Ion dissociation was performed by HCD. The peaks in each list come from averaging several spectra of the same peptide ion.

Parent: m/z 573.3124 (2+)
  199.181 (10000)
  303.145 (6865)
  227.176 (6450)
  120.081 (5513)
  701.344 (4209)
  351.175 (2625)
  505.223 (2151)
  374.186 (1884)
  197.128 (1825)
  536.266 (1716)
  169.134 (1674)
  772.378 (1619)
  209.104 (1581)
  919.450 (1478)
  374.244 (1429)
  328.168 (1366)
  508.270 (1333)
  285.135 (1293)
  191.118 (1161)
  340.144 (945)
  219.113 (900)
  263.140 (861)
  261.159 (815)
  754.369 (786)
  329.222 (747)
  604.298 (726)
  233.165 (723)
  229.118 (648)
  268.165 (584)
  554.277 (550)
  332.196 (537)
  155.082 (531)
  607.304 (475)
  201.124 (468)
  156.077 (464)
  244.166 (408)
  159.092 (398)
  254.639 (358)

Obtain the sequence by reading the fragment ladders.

The precursor ion (m/z 573.3124, charge 2+) has a neutral mass of 1144.610 Da.

The y-ion series, read from the C-terminus, with a start of 19.018 (water plus a proton):
y2 303.145: +284.127 = possibly F + H
y3 374.186: +71.041 = A
y4 505.223: +131.037 = M
y5 604.298: +99.075 = V
y6 701.344: +97.046 = P
y7 772.378: +71.034 = A
y8 919.450: +147.072 = F
Remainder from the last y ion to MH+: 226.17 = a mass that would fit L/I + L/I

The b series goes from the N-terminus, and its starting value is a proton (1.007):
b2 227.176: +226.169 = a mass that would fit L/I + L/I
b3 374.244: +147.068 = F

Partial sequence: [226.169]FAPVMA[284.127].

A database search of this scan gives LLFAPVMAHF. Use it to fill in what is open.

226.169 Da is LL, whose residues add up to 226.168.
284.127 Da is HF, whose residues add up to 284.127.
The whole peptide comes to 1144.610 Da, against 1144.610 measured.

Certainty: 99%
Peak annotations: 303.145: y2+, 374.186: y3+, 505.223: y4+, 604.298: y5+, 701.344: y6+, 351.175: y6++, 772.378: y7+, 919.450: y8+, 227.176: b2+, 374.244: b3+, 285.135: y2-H2O+, 199.181: a2+, 169.134: int PV-CO, 191.118: int FA-CO, 197.128: int PV, 209.104: int AH, 219.113: int FA, 233.165: int LF-CO, 261.159: int LF, 268.165: int APV, 328.168: int PVM, 332.196: int LFA, 340.144: int MAH, 536.266: int PVMAH, 120.081: F immonium